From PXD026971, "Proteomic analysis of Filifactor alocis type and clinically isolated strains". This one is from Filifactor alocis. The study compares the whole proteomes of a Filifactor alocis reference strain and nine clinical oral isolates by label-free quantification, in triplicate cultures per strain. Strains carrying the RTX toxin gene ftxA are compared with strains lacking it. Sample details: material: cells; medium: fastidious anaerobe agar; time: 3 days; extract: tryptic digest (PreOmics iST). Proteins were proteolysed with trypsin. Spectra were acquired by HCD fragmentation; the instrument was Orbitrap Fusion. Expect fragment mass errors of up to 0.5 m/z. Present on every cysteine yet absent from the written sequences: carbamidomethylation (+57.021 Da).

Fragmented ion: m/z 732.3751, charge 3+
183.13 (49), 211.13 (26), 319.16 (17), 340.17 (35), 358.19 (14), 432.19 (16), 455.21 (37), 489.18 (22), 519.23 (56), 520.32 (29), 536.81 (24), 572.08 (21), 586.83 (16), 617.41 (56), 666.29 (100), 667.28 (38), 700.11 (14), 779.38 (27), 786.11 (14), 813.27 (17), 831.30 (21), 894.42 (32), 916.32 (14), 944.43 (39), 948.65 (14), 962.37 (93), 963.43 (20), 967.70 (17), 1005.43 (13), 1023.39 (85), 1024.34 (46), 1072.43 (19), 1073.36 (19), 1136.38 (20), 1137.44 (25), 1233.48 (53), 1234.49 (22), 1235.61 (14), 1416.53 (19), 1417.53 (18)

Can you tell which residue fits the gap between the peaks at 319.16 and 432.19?
gap=113.03; residue=leucine or isoleucine (L/I); residue mass=113.08

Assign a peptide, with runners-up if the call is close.
ETDKPFLMPIEDIFSISGR
Confidence in the match: firm, 99%
Close rivals: none in contention

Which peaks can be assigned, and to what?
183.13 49 ?
211.13 26 ?
319.16 17 y3
340.17 35 ?
358.19 14 ?
432.19 16 y4
455.21 37 ?
489.18 22 ?
519.23 56 y5
520.32 29 ?
536.81 24 ?
572.08 21 ?
586.83 16 b10++
617.41 56 y11++
666.29 100 y6
667.28 38 y6 iso1
700.11 14 ?
779.38 27 y7
786.11 14 ?
813.27 17 b7-H2O or y14++
831.30 21 b7
894.42 32 y8
916.32 14 y16-H2O++
944.43 39 b8-H2O
948.65 14 ?
962.37 93 b8
963.43 20 b8 iso1
967.70 17 ?
1005.43 13 y9-H2O
1023.39 85 y9
1024.34 46 y9 iso1
1072.43 19 ?
1073.36 19 ?
1136.38 20 y10
1137.44 25 ?
1233.48 53 y11
1234.49 22 y11 iso1
1235.61 14 ?
1416.53 19 b12
1417.53 18 b12 iso1

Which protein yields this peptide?
Elongation factor Tu (tuf, E8RK92), residues 208 to 226.